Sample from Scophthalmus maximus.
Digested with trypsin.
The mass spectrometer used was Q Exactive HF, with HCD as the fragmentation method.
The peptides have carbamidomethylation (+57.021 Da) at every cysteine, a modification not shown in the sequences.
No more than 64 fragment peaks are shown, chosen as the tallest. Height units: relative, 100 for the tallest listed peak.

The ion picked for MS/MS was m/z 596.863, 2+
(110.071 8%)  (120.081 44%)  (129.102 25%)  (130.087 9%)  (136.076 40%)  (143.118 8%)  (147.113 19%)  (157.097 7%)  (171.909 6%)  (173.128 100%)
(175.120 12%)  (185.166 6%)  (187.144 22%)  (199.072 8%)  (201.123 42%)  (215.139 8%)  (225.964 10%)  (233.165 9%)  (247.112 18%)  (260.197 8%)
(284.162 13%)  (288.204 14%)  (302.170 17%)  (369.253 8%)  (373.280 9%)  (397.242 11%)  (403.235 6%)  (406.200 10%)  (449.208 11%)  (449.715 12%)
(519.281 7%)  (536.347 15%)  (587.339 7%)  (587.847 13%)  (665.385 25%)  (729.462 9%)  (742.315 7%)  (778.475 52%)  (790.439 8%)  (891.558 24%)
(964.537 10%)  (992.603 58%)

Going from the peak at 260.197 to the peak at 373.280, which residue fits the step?
Taking the difference yields 113.083, in agreement with leucine or isoleucine (L/I), residue mass 113.084.

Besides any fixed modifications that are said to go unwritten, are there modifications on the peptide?
No, none to report.

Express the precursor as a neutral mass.
Taking the proton mass 1.00728 off the m/z and then multiplying by 2 gives 1191.711 Da.

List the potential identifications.
- SLTLLEYLLK, 0.99

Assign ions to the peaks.
a2 (173.128) | y8 (992.603) | y6 (778.475) | b2 (201.123) | Imm-Y (136.076) | y1-H2O (129.102) | y5 (665.385) | y7 (891.558) | internal LT-CO (187.144) | y1 (147.113) | b3 (302.170) | y4 (536.347) | b3-H2O (284.162) | b4-H2O (397.242) | internal LEY (406.200) | y3 (373.280) | y1-NH3 (130.087) | internal LT (215.139) | y2 (260.197) | internal LLEY (519.281)